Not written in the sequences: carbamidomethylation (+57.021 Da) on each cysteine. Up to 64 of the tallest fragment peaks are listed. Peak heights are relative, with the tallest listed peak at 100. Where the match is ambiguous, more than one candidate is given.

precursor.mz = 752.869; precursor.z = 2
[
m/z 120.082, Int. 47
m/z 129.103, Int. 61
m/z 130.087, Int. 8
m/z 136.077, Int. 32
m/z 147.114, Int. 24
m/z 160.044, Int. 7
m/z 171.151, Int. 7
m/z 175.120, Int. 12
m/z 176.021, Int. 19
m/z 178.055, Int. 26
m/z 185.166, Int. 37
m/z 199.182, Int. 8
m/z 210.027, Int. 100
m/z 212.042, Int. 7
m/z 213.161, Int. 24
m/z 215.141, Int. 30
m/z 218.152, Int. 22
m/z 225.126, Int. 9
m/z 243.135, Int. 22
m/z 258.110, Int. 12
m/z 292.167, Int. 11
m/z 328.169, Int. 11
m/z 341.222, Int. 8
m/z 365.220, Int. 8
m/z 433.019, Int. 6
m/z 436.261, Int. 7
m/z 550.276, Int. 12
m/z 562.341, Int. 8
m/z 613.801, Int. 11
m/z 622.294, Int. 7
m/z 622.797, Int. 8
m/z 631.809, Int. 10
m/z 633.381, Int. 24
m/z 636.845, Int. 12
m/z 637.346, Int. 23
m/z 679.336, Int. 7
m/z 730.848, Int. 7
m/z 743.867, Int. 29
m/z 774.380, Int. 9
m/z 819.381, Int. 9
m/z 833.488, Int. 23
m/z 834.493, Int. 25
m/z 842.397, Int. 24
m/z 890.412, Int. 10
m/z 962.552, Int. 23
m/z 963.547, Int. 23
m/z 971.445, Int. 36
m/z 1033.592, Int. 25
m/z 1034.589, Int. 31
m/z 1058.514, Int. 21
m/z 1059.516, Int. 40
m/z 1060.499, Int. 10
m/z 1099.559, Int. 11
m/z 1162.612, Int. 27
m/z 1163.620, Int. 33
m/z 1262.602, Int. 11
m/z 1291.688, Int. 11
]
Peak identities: 147.114 is y1 +K, 218.152 is y2 +A, 365.220 is y3 +F, 436.261 is y4 +A, 679.336 is y6 +NE, 842.397 is y7 +Y, 971.445 is y8 +E, 1099.559 is y9 +K, 550.276 is y9²⁺, 1262.602 is y10 +Y, 631.809 is y10²⁺, 243.135 is b2 +EL, 129.103 is y1-H2O, 130.087 is y1-NH3, 622.797 is y10-H2O²⁺, 225.126 is b2-H2O, 215.141 is a2, 743.867 is p-H2O²⁺, 120.082 is Imm-F, 136.077 is Imm-Y
Suggested sequence: ELYKEYNEAFAK (99%)
Modified residues: none
Calculated mass: 1503.7246 Da
Intensity explained: 37%
Bond coverage: 9 of 11
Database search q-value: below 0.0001
Precursor neutral mass: 1503.723 Da

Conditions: The proteins were cleaved with trypsin. The peptides were measured on Q Exactive.